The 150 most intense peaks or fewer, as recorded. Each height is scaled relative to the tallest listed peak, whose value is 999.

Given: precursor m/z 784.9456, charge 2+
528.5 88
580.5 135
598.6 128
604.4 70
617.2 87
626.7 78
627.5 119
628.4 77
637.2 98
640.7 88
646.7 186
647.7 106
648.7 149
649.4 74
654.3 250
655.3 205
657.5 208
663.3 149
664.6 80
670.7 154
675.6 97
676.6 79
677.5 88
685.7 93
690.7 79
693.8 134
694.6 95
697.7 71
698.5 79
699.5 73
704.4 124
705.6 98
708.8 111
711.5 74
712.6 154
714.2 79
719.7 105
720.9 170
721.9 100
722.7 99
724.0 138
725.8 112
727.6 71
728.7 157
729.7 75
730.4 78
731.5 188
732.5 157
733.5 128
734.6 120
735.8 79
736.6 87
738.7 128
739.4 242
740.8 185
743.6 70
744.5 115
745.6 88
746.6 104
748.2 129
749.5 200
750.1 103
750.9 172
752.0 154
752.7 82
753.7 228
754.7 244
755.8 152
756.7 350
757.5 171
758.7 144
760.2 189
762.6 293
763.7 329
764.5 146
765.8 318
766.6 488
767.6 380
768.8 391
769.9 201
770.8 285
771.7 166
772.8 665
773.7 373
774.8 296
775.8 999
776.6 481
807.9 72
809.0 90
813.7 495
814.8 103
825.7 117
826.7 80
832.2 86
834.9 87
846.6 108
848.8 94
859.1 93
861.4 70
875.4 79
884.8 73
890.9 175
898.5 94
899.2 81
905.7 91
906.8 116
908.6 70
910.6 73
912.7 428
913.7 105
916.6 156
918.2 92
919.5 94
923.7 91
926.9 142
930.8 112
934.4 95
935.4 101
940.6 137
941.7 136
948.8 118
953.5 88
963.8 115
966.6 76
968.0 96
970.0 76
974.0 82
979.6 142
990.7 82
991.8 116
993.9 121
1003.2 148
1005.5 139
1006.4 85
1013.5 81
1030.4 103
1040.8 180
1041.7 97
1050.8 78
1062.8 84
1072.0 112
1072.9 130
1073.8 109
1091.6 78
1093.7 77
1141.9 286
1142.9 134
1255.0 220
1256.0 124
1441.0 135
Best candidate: KWITQVGVENIGPK 0.99
Modifications: none | Theoretical neutral mass: 1567.8722 Da | Precursor error: +2.8 ppm | Share of listed intensity explained: 17% | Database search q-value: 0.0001 | Measured neutral mass: 1567.877 Da | Stretches of unproven order: W2-I3, G7-E9, N10-K14
Ion assignments: y_5 at 528.5, y_8 at 813.7, y_9 at 912.7, y_10 at 1040.8, y_11 at 1141.9, y_13 at 1441.0, a_6 at 728.7, a_8 at 884.8, y_6 or b_5 at 657.5, y_7 or b_6 at 756.7, precursor-18^2 at 775.8, y_8+i at 814.8, y_9+i at 913.7, y_11+i at 1142.9

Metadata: Sample species: Selaginella moellendorffii. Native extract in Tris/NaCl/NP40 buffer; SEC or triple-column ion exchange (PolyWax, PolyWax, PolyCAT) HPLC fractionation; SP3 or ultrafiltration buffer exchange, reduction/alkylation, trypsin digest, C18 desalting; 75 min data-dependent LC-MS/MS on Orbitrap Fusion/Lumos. The proteins had been digested by trypsin. Which instrument? Orbitrap Fusion Lumos. Fragment m/z values are accurate only to about 0.5.